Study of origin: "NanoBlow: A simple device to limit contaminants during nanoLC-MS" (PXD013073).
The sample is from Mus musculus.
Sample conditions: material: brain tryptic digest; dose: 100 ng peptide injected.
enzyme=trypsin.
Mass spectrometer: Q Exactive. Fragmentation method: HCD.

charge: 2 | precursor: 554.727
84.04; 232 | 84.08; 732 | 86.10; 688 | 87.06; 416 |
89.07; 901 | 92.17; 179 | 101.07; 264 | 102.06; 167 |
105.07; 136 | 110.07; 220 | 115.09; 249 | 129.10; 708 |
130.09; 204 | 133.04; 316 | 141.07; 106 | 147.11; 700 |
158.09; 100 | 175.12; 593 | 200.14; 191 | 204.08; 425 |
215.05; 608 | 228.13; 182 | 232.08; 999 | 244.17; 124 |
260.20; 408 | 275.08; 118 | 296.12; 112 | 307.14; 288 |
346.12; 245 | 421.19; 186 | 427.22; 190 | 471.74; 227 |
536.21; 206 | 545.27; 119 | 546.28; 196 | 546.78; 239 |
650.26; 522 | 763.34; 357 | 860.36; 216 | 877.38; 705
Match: AC(+57.02)NLNDNC(+57.02)K 99%
PTMs: carbamidomethylation on C2 and carbamidomethylation on C8; Chemical formula: C41H69N15O17S2; Bonds covered: 7 of 8; Species: Mus musculus; Precursor neutral mass: 1107.439 Da
Fragment ions:
84.08	imm. K-NH3
86.10	imm. L/I
87.06	imm. N
129.10	y1-H2O
130.09	y1-NH3
133.04	imm. C(cam)
147.11	y1
200.14	NL-CO internal
204.08	a2
228.13	NL internal
232.08	b2
275.08	C(+57.02)N internal
307.14	y2
346.12	b3
421.19	y3
536.21	y4
650.26	y5
763.34	y6
860.36	y7-NH3
877.38	y7